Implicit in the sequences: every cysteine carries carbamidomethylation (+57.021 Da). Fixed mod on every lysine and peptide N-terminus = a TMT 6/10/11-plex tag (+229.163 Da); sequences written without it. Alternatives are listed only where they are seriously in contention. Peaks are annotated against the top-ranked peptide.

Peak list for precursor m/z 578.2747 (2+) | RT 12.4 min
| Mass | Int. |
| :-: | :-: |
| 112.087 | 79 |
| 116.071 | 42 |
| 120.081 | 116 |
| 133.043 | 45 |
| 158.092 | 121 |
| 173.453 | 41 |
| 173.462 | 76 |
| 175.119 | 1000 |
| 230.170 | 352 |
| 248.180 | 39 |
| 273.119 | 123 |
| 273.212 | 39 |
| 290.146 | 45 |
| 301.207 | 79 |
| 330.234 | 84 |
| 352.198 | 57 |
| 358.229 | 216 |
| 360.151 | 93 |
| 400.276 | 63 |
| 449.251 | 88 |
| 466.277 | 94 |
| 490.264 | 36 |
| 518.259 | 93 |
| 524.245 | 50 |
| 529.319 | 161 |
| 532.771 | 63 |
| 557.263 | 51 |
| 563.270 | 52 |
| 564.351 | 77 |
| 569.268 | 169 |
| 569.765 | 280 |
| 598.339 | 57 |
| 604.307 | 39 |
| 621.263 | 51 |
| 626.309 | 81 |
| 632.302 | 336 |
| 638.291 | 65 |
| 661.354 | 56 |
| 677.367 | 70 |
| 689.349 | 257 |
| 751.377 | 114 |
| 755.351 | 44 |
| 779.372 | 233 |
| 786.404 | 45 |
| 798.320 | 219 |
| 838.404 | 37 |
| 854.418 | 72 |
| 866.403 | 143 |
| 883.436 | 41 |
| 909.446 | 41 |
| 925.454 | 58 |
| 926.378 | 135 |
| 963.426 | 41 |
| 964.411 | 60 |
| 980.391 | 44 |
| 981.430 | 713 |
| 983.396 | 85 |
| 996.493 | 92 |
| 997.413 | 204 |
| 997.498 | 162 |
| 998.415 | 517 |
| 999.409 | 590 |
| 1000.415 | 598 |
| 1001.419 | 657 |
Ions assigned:
m/z 175.119: y1 +R
m/z 290.146: y2 +D
m/z 524.245: y4 +FS
m/z 638.291: y5 +N
m/z 798.320: y6 +C
m/z 358.229: b1 +Q
m/z 518.259: b2 +C
m/z 632.302: b3 +N
m/z 779.372: b4 +F
m/z 866.403: b5 +S
m/z 981.430: b6 +D
m/z 158.092: y1-NH3
m/z 273.119: y2-NH3
m/z 360.151: y3-NH3
m/z 621.263: y5-NH3
m/z 963.426: b6-H2O
m/z 964.411: b6-NH3
m/z 330.234: a1
m/z 490.264: a2
m/z 604.307: a3
m/z 751.377: a4
m/z 838.404: a5
m/z 569.268: parent-H2O²⁺
m/z 569.765: parent-NH3²⁺
m/z 112.087: R-NH3 immonium
m/z 120.081: F immonium
m/z 133.043: C(cam) immonium
m/z 230.170: tag ion
Plausible peptides: {"QCNFSDR": "firm"}
Modified residues: only the fixed ones; Mass error: +0.6 ppm; Matched intensity: 50%; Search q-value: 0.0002; Neutral mass: 1154.535 Da
Probably mixed in: AVECPPPR, charge 2, m/z 577.81; its peaks: b2 400.276, y4 466.277, b3 529.319, y5 626.309, b4 689.349, y6 755.351, b5 786.404, y7 854.418

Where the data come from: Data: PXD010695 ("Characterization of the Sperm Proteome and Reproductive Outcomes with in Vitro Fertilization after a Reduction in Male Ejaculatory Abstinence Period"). The analysed material came from Homo sapiens. The sample: material: sperm from semen; clinical group: normal. Protease used: trypsin. Fragmentation by HCD; spectra measured on Orbitrap Fusion.